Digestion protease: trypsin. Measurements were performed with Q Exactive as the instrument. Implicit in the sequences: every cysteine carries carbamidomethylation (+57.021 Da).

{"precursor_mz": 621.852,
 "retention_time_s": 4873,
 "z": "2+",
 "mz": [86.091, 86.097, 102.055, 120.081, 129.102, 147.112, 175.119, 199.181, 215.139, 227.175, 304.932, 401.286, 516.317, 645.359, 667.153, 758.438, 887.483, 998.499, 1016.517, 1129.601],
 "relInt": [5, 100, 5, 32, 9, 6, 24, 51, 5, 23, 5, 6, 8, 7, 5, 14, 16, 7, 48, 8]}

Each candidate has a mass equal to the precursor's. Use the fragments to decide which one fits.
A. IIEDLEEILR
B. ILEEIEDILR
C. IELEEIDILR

B, sequence ILEEIEDILR. Match counts for b and y ions: 6 for A, 9 for B and 6 for C.

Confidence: 0.99
Ion assignments: 86.097 = imm(L/I), 102.055 = imm(E), 175.119 = y1, 199.181 = a2, 227.175 = b2, 401.286 = y3, 516.317 = y4, 645.359 = y5, 758.438 = y6, 887.483 = y7, 1016.517 = y8, 1129.601 = y9